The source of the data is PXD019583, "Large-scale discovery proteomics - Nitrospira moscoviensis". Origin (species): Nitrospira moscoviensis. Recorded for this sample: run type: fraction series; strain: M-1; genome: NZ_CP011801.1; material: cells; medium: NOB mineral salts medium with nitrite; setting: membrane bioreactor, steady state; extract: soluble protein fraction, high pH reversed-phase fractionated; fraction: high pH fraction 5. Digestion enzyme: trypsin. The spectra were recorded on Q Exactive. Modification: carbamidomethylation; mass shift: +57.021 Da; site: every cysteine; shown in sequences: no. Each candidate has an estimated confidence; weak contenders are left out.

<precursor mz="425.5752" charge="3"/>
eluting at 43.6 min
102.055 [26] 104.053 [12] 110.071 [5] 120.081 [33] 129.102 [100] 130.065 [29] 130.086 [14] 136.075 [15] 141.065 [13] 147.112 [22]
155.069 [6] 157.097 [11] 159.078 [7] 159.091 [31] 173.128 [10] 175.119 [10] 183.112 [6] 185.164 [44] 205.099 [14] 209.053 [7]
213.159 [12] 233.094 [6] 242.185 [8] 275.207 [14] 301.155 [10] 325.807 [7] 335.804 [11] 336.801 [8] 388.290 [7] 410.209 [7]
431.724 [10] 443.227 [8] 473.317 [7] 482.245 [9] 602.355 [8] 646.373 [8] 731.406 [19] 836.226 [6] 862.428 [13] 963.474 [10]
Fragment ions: 102.055 is imm. E, 104.053 is imm. M, 129.102 is y1-H2O, 130.086 is y1-NH3, 147.112 is y1, 185.164 is a2, 213.159 is b2, 431.724 is y7(2+), 473.317 is y4, 482.245 is y8(2+), 602.355 is y5, 731.406 is y6, 862.428 is y7, 963.474 is y8
Potential peptides:
1. LVVTMEELGRK, probability 0.99
Modifications: none; Calculated mass: 1273.7064 Da; Precursor error: -2.1 ppm; Intensity explained: 51%; Neutral mass: 1273.704 Da; Order taken from the database: L1-V2, L8-R10